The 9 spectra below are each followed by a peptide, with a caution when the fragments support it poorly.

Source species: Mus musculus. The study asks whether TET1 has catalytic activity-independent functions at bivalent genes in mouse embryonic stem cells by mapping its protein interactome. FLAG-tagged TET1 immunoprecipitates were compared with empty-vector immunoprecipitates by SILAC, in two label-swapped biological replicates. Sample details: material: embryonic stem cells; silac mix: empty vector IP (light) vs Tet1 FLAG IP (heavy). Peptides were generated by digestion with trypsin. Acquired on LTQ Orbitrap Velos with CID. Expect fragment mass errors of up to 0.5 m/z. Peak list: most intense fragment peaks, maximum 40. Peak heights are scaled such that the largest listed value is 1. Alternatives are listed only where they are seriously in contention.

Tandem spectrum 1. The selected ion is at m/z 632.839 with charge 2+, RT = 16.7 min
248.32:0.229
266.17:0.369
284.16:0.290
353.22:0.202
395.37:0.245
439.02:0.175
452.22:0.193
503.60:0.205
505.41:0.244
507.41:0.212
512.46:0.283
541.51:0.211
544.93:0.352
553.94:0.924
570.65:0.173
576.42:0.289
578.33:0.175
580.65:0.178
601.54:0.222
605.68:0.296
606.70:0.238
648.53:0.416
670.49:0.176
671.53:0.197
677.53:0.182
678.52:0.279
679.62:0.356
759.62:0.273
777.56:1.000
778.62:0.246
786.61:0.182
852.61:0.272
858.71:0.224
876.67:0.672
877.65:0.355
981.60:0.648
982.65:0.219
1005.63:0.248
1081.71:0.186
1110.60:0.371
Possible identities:
1. GTTEVEK(+8)VEEK(+8): 0.99
Calculated monoisotopic mass: 1263.6529 Da; Residues whose order the peaks leave open: G1-T2
Peak identities: y2 (284.16) | y3-H2O (395.37) | y7²⁺ (439.02) | y8²⁺ (503.60) | y4 (512.46) | y9-H2O²⁺ (544.93) | y9²⁺ (553.94) | y5 (648.53) | y6-H2O (759.62) | y6 (777.56) | y6 isotope (778.62) | b8 (852.61) | y7 (876.67) | y7 isotope (877.65) | b9 (981.60) | b9 isotope (982.65) | y8 (1005.63) | b10 (1110.60)

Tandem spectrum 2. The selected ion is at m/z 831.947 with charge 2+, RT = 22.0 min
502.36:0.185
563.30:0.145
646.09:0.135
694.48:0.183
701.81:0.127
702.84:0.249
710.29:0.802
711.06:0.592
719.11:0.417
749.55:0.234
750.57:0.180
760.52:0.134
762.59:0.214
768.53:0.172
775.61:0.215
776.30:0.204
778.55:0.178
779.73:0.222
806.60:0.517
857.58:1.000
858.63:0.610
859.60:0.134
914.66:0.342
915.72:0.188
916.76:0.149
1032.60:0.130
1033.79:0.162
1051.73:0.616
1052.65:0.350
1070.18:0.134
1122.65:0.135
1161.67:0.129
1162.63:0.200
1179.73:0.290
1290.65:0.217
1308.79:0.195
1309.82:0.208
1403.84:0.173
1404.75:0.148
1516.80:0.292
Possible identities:
1. LIQEQH(cam)PEEELIK: 0.75
2. something else: 0.25
Peak identities: y4 (502.36) | b10²⁺ or y10-H2O²⁺ (646.09) | y11²⁺ (719.11) | y6 (760.52) | y12²⁺ (775.61) | a6 (778.55) | b6 (806.60) | y7 (857.58) | y7 isotope (858.63) | b8 (1032.60) | y8 (1051.73) | y8 isotope (1052.65) | b9 (1161.67) | y9-NH3 (1162.63) | y9 (1179.73) | b10 (1290.65) | y10 (1308.79) | b11 (1403.84) | b11 isotope (1404.75) | b12 (1516.80)

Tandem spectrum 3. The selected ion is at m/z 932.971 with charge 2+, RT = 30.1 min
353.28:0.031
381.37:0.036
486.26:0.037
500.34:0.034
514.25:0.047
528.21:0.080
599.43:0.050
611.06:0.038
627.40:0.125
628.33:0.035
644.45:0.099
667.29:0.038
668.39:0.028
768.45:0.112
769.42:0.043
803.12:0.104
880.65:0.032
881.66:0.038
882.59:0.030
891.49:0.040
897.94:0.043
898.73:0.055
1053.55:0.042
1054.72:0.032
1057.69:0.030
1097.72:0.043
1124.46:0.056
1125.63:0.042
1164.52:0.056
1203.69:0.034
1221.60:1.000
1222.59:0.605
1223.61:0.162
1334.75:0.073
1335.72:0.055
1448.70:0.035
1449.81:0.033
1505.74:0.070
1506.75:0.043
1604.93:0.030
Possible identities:
1. LFVGNLPAD(cam)ITEDEFK: 0.90
Calculated monoisotopic mass: 1863.9254 Da; Residues whose order the peaks leave open: L1-F2, E12-K16
Peak identities: b5-NH3 (514.25) | b6-NH3 (627.40) | b6-NH3 isotope (628.33) | b6 (644.45) | y5 (667.29) | y6 (768.45) | y6 isotope (769.42) | y14²⁺ (803.12) | y7 (881.66) | y8 (1053.55) | y8 isotope (1054.72) | b10 (1097.72) | y9 (1124.46) | y9 isotope (1125.63) | y10-H2O (1203.69) | y10 (1221.60) | y10 isotope (1222.59) | y11 (1334.75) | y11 isotope (1335.72) | y12 (1448.70) | y12 isotope (1449.81) | y13 (1505.74) | y13 isotope (1506.75) | y14 (1604.93)

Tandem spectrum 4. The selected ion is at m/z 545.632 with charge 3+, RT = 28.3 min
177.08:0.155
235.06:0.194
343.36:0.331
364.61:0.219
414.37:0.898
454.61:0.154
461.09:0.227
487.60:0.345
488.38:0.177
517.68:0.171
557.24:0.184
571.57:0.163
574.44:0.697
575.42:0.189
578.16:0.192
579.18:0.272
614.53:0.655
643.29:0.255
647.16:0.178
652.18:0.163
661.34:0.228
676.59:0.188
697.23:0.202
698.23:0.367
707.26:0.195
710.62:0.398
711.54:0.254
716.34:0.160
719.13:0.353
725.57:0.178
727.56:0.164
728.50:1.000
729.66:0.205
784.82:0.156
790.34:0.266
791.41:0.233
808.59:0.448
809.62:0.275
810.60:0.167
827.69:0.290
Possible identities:
1. GFQQISFVNSIATSK(+8): 0.99
Calculated monoisotopic mass: 1633.8555 Da; Residues whose order the peaks leave open: G1-F2, Q4-I5, S10-I11, T13-K15
Peak identities: y3 (343.36) | y4 (414.37) | b8²⁺ (454.61) | y9²⁺ (487.60) | b5 (574.44) | b5 isotope (575.42) | y6 (614.53) | b12²⁺ (647.16) | y12²⁺ (652.18) | b6 (661.34) | y13²⁺ (716.34) | y7 (728.50) | y7 isotope (729.66) | b7 (808.59) | b7 isotope (809.62) | y8 (827.69)

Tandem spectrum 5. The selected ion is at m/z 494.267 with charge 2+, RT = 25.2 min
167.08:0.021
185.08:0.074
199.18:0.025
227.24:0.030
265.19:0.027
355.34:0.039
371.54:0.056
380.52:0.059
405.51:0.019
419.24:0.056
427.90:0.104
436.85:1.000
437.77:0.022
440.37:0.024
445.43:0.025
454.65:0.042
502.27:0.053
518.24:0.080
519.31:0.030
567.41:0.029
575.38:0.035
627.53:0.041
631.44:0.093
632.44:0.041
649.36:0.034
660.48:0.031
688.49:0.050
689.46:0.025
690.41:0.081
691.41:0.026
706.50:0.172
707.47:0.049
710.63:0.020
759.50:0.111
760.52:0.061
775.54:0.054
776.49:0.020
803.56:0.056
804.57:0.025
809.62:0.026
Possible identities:
1. DR(+10)GFGFIR(+10): 0.99
Calculated monoisotopic mass: 986.5201 Da; Residues whose order the peaks leave open: none
Peak identities: y1-H2O (167.08) | y1 (185.08) | b2-NH3 (265.19) | y7²⁺ (436.85) | y3 (445.43) | y4 (502.27) | y5-H2O (631.44) | y5 (649.36) | b6 (690.41) | b6 isotope (691.41) | y6 (706.50) | y6 isotope (707.47) | b7 (803.56) | b7 isotope (804.57)

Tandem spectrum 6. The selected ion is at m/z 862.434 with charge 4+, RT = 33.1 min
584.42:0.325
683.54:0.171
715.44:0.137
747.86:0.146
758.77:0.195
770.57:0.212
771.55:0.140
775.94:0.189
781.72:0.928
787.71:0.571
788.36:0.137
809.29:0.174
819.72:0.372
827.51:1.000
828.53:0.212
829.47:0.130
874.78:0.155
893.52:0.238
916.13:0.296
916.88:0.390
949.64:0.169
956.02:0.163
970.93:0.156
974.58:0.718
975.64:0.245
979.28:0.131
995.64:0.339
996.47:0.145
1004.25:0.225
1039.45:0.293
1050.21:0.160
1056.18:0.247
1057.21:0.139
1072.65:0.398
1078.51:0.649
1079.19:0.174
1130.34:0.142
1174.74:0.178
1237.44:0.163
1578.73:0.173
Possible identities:
1. TIFTGHTAVVEDVSWHLLHESLFGSVADDQK(+8): 0.99
Calculated monoisotopic mass: 3445.7034 Da; Residues whose order the peaks leave open: T1-I2, F3-V13, W15-L18, D28-K31
Peak identities: y5 (584.42) | y6 (683.54) | y7 (770.57) | b21³⁺ (787.71) | y8 (827.51) | y8 isotope (828.53) | b24³⁺ or y16-H2O²⁺ (893.52) | y9 (974.58) | y9 isotope (975.64) | b27³⁺ (979.28) | y17²⁺ (995.64) | b18²⁺ (1004.25) | y18²⁺ (1039.45) | b19²⁺ (1072.65) | y29³⁺ (1078.51) | y11 (1174.74) | b22²⁺ (1237.44)

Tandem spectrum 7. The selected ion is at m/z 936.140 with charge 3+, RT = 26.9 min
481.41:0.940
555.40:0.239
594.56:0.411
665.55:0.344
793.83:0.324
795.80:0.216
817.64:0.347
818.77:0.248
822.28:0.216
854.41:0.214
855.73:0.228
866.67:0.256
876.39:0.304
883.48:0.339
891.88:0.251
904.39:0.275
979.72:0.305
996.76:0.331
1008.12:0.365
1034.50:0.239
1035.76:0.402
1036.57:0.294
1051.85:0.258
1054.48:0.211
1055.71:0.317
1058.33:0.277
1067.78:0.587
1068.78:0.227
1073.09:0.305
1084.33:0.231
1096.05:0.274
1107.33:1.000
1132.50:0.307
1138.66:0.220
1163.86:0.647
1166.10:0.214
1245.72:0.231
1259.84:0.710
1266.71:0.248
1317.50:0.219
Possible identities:
1. SAEPLANTVLASETEEEGNAQALGPTAK(+8): 0.90
Calculated monoisotopic mass: 2805.3760 Da; Residues whose order the peaks leave open: S1-V9, S12-E16, G18-A20, G24-K28
Peak identities: y5 (481.41) | y6 (594.56) | y7 (665.55) | y8 (793.83) | b16²⁺ (822.28) | b9-NH3 (866.67) | b9 (883.48) | b10-NH3 (979.72) | b10 (996.76) | y11 (1035.76) | y11 isotope (1036.57) | b11 (1067.78) | b11 isotope (1068.78) | b22²⁺ (1107.33) | b23²⁺ (1163.86) | b13-NH3 (1266.71)

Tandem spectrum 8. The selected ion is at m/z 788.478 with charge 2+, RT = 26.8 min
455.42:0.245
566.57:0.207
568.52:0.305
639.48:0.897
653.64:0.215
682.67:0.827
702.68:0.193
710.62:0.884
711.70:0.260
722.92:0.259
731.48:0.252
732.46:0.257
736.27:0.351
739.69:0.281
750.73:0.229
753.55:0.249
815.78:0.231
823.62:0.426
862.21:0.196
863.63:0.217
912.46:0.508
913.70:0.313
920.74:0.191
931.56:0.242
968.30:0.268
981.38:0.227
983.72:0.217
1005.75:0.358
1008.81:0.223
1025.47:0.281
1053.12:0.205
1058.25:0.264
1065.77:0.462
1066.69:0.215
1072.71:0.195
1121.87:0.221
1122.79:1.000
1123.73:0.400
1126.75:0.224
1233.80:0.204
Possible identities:
1. IVLQGNQLAALTQAK(+8): 0.99
Calculated monoisotopic mass: 1574.9235 Da; Residues whose order the peaks leave open: I1-V2, L3-Q4, N6-Q7, T12-K15
Peak identities: y4 (455.42) | y5 (568.52) | y6 (639.48) | y13²⁺ (682.67) | y7 (710.62) | y7 isotope (711.70) | b7 (753.55) | y8 (823.62) | b9-NH3 (920.74) | b10 (1008.81) | y10 (1065.77) | y10 isotope (1066.69) | b11 (1121.87) | y11 (1122.79) | y11 isotope (1123.73) | y12-NH3 (1233.80)

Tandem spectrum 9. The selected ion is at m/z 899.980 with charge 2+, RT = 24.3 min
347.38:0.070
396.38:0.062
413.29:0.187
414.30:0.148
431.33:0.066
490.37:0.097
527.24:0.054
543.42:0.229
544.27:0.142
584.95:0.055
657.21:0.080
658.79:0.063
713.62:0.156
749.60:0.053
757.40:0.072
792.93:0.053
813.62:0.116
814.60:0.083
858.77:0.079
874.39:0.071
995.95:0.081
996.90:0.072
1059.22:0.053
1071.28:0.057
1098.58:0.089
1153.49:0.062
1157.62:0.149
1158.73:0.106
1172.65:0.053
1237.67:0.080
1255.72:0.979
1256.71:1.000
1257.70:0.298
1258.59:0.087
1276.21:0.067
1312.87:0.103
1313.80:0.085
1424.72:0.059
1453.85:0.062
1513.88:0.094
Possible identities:
1. (cam)-SAASGIPYHSEVPVSLK: 0.70
2. something else: 0.30
Peak identities: y3 (347.38) | b5-H2O (413.29) | b5 (431.33) | y5 (543.42) | y13²⁺ (713.62) | y8 (858.77) | b11 (1157.62) | y10 (1158.73) | y11-H2O (1237.67) | y11 (1255.72) | b12 (1256.71) | b12 isotope (1257.70) | a14 (1424.72)